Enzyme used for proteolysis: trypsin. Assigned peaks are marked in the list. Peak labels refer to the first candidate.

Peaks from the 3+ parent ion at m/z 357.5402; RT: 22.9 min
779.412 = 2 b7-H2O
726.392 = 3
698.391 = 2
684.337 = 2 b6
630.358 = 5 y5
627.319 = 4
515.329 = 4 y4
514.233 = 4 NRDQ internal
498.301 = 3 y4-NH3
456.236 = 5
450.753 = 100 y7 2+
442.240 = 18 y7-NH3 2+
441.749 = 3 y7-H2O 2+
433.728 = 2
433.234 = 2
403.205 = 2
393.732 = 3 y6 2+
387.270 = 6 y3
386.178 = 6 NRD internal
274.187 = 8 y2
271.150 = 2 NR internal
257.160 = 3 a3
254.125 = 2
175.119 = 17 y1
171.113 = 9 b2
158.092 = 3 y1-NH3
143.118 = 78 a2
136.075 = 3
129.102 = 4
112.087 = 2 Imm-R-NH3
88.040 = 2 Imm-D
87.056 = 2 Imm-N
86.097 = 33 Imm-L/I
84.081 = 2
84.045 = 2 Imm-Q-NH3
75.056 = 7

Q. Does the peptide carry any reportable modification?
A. No, none to report.

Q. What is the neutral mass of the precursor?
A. Result 1069.599 Da; calc: (m/z − 1.00728) × 3.

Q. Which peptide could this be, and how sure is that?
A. GINRDQIVR (near certain)

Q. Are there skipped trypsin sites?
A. Yes: after R4 (1 in all).

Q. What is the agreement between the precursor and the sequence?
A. The calculated value is m/z 357.5404, and the resulting error is -0.4 ppm.